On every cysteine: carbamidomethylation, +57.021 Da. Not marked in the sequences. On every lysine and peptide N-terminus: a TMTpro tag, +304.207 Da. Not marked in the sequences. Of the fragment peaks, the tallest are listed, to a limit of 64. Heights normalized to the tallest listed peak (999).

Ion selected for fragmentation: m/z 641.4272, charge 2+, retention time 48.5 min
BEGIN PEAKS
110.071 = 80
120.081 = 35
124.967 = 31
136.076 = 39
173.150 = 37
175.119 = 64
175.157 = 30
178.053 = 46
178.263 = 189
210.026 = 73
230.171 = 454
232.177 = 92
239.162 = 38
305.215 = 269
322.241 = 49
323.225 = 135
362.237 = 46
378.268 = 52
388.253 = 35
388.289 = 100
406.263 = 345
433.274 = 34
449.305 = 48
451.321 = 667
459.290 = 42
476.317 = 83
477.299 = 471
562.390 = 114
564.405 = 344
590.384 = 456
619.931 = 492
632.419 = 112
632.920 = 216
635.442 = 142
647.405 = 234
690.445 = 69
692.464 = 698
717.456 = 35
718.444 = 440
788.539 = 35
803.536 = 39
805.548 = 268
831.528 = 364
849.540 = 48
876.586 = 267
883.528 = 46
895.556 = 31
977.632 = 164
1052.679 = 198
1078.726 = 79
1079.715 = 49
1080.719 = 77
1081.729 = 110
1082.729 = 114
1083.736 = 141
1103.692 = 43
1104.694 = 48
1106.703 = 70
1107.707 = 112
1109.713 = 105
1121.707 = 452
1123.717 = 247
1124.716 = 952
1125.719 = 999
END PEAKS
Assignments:
mz,ion
451.321,y1 +K
564.405,y2 +L
635.442,y3 +A
692.464,y4 +G
805.548,y5 +I
876.586,y6 +A
406.263,b1 +T
477.299,b2 +A
590.384,b3 +I
647.405,b4 +G
718.444,b5 +A
831.528,b6 +L
459.290,b2-H2O
378.268,a1
449.305,a2
562.390,a3
690.445,a5
803.536,a6
632.419,parent-H2O++
305.215,whole tag
Candidate peptides:
- TAIGALK (99%)
Calculated mass: 1280.8313 Da; Precursor error: +6.6 ppm; Explained intensity: 45%; Cleavages seen: 6 of 6; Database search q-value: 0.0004

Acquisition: Sample origin: Mus musculus. Experimental condition: material: heart. Cleavage enzyme: trypsin. Which instrument and fragmentation? Orbitrap Fusion Lumos and HCD.